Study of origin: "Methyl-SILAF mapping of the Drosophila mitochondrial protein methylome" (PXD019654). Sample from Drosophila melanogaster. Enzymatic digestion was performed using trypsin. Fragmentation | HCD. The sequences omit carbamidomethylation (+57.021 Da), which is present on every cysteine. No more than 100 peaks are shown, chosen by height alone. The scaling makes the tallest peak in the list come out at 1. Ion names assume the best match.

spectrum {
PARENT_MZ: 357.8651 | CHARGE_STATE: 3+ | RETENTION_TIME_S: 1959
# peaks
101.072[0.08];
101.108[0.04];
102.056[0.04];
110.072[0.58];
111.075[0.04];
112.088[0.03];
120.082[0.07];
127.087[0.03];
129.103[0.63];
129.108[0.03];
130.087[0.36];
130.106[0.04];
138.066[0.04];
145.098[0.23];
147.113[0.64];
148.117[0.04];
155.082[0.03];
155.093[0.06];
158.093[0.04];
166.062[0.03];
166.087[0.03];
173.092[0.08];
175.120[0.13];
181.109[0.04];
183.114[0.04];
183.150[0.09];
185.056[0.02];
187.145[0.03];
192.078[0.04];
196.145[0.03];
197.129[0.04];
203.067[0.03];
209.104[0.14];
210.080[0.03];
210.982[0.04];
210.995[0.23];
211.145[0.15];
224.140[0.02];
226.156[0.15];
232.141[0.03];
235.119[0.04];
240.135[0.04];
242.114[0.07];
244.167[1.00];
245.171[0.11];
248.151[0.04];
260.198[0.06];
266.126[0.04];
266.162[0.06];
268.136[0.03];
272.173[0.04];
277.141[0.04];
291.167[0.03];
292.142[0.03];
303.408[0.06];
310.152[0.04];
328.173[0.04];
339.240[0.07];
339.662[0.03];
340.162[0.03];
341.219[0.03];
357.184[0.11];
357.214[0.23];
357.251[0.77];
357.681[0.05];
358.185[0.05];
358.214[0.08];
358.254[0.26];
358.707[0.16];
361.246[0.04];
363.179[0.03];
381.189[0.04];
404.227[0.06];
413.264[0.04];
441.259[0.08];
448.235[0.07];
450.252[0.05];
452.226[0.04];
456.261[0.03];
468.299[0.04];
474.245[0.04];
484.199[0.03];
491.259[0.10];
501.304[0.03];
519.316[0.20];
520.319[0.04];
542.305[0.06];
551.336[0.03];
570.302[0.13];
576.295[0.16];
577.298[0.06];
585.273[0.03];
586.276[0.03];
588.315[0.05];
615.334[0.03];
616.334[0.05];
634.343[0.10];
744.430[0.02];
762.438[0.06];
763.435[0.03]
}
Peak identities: y1 at 147.11; y2 at 260.20; y3 at 361.25; y5 at 519.32; y6 at 634.34; y7 at 762.44; y8 2+ at 450.25; b2 at 173.09; b3 at 310.15; b5 2+ at 277.14; y1-H2O at 129.10; y1-NH3 at 130.09; y5-H2O at 501.30; y6-H2O at 616.33; y7-H2O at 744.43; b2-H2O at 155.08; b3-H2O at 292.14; b5-H2O 2+ at 268.14; a2 at 145.10; internal HKN[Deamidated] at 381.19; internal AHKN[Deamidated] at 452.23; imm(K) at 101.11; imm(H) at 110.07; imm(H) M+1 at 111.08; y1-H2O M+1 at 130.11; y1 M+1 at 148.12; y5 M+1 at 520.32; y7 M+1 at 763.44
Candidate peptides:
- TAHKN[Deamidated]GTTLK (high, 99%)
Modifications: deamidation on N5
Elemental formula: C45H78N14O16
Calculated monoisotopic mass: 1070.5720 Da
Precursor mass error: +1.3 ppm
Cleavages seen: 7 of 9
From protein: fumarate hydratase (Fum1, Q8SXM1)
Position in protein: 459-468
Precursor neutral mass: 1070.573 Da
Order not shown by the fragments: T1-A2, G6-T7